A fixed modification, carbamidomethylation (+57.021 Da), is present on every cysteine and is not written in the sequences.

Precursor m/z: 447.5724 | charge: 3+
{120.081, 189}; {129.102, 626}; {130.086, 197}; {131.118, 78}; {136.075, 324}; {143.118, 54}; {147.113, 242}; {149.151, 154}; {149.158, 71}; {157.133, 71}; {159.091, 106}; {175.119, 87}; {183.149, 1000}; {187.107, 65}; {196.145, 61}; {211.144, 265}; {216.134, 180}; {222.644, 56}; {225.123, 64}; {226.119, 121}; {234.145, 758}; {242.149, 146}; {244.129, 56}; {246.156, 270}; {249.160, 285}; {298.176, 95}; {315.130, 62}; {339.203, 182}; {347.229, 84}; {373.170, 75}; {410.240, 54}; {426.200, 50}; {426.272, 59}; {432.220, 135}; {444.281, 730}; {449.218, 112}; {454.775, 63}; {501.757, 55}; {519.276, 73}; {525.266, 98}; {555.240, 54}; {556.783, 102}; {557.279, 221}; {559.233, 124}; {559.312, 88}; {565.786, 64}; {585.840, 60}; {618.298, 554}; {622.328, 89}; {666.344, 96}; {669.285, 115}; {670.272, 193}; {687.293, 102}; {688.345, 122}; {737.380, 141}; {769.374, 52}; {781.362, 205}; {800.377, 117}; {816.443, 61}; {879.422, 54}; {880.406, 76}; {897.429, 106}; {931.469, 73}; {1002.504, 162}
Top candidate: PLQADKEDPISK
Confidence in the match: 0.99
Runners-up: none close
Mods: none
Calculated mass: 1339.6983 Da
Precursor mass error: -2.2 ppm
Share of listed intensity explained: 61%
Backbone bonds with an ion: 11 of 11
Source protein: Retinoid isomerohydrolase (RPE65, Q16518)
Protein positions: 211-222
Taxon: Homo sapiens
Neutral mass: 1339.695 Da
Specificity: one end was not made by the enzyme
Assignments: 183.149 [a2], 234.145 [y2], 444.281 [y4], 129.102 [y1-H2O], 211.144 [b2], 147.113 [y1], 557.279 [y10-NH3^2], 130.086 [y1-NH3], 339.203 [b3], 216.134 [y2-H2O], 1002.504 [y9], 242.149 [internal LQ], 688.345 [y6], 449.218 [b8^2], 897.429 [b8], 556.783 [y10-H2O^2], 525.266 [b5], 298.176 [internal PIS], 622.328 [y11^2], 559.312 [y5], 347.229 [y3], 880.406 [b8-NH3], 373.170 [internal DKE], 931.469 [y8], 565.786 [y10^2], 315.130 [internal QAD], 816.443 [y7], 426.272 [y4-H2O], 244.129 [internal DK], 222.644 [y4^2], 501.757 [y9^2], 410.240 [b4], 879.422 [b8-H2O]

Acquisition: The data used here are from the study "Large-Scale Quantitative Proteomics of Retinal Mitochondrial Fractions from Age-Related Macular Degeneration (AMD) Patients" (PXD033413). Organism of origin: Homo sapiens. The sample: material: retinal pigment epithelium, organelle-enriched fraction; clinical group: no AMD (Minnesota Grading System stage 1). Digestion enzyme: trypsin. Mass spectrometer used: Orbitrap Fusion Lumos.